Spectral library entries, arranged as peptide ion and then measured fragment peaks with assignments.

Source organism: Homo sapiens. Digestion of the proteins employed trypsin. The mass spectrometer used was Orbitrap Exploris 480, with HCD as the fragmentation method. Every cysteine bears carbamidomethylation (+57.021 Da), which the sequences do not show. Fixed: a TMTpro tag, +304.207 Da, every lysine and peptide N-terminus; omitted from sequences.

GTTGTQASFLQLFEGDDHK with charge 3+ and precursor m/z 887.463
110.071	38	immonium H
120.081	100	immonium F
136.076	18	?
138.055	8	?
159.092	11	?
167.082	9	?
175.119	8	?
195.113	8	?
197.129	9	?
212.103	10	?
226.119	9	?
230.171	26	?
233.180	11	?
242.151	10	internal LQ
281.113	14	?
294.694	8	y2++
305.215	29	whole tag
323.225	14	?
352.699	17	?
376.253	9	?
388.289	18	?
416.727	22	?
418.299	13	?
425.733	12	?
438.231	9	y5++
451.320	68	y1
461.252	28	?
486.759	11	?
493.745	10	y6-H2O++
495.763	25	?
504.767	13	?
548.374	13	?
564.330	9	b3
569.293	8	?
580.359	11	?
588.377	29	y2
606.346	9	?
621.353	16	b4
703.408	14	y3
722.401	21	b5
755.374	11	?
762.887	12	?
790.519	13	?
808.330	36	?
850.456	20	b6
854.721	14	?
861.536	9	?
875.452	19	y5
877.912	10	?
921.498	21	b7
923.355	17	?
990.521	21	b8-H2O
1004.497	18	y6
1008.530	22	b8
1015.560	8	?
1038.379	21	?
1137.579	9	b9-H2O
1151.565	25	y7
1155.597	17	b9
1201.005	9	?
1203.516	10	?
1264.651	14	y8
1268.688	16	b10
1375.682	8	y9-NH3
Conf.: 99%

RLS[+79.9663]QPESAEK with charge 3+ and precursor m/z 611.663
110.071	8	?
175.119	9	?
230.170	13	?
231.161	18	b1++
233.181	8	?
305.215	18	whole tag
322.214	60	b3-H3PO4++
330.728	9	?
372.246	44	?
377.730	8	?
386.243	51	b4-H3PO4++
388.288	10	?
444.289	8	?
451.320	43	y1
461.316	10	b1
474.811	8	?
485.292	9	?
499.291	13	b6-H3PO4++
542.806	11	b7-H3PO4++
548.373	7	?
557.373	7	b2-NH3
562.352	14	y2-H2O
562.821	9	?
573.001	13	?
574.399	7	b2
578.670	9	?
579.005	100	precursor-H3PO4+++
580.362	30	y2
585.008	50	?
626.394	9	?
642.847	11	b9-H3PO4++
643.420	24	b3-H3PO4
651.401	16	y3
651.852	15	?
715.899	8	?
738.431	34	y4
743.484	7	?
751.917	9	?
753.420	7	?
754.454	20	?
771.481	16	b4-H3PO4
778.925	12	?
781.433	9	?
781.936	9	?
787.437	34	?
787.935	83	?
790.443	36	?
796.443	10	?
796.941	20	?
799.449	10	?
867.477	8	y5
964.527	40	y6
1284.682	9	b9-H3PO4
1302.697	9	?
1396.715	8	?
1412.730	16	?
1414.725	36	?
1416.725	17	?
1418.751	9	?
1420.734	9	?
1422.751	8	?
1424.765	15	?
1426.760	12	?
1443.721	9	?
Conf.: 99%

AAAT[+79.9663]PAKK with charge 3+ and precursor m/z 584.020
230.170	25	?
233.180	14	?
305.214	24	whole tag
348.257	10	a1
376.251	32	b1
388.288	12	?
440.261	14	?
442.314	5	y2++
447.288	30	b2
451.320	30	y1
502.824	5	?
518.326	22	b3
525.858	7	?
526.359	84	y4++
534.822	6	?
535.320	28	?
543.828	5	?
544.327	7	?
548.372	5	?
551.360	47	precursor-H3PO4+++
557.029	7	?
557.364	64	?
567.878	13	y5-H3PO4++
601.361	100	b4-H3PO4
603.397	7	y6-H3PO4++
610.387	7	?
619.371	19	?
630.378	8	?
638.914	7	y7-H3PO4++
674.434	6	?
711.955	8	?
720.960	5	?
745.968	19	?
746.469	40	?
748.476	26	?
748.978	31	?
754.974	16	?
755.473	31	?
756.980	17	?
757.482	23	?
822.550	6	?
890.576	17	?
891.575	27	?
894.585	18	?
896.594	22	?
908.498	5	?
909.496	5	?
1045.641	5	?
1051.710	18	y4
1134.747	5	y5-H3PO4
1329.795	15	?
1331.792	27	?
1333.797	10	?
1335.817	7	?
1337.813	16	?
1339.825	14	?
1341.832	22	?
1343.828	15	?
1347.804	7	?
1349.802	13	?
1355.824	6	?
1357.827	7	?
1359.841	10	?
1361.835	8	?
Conf.: 99%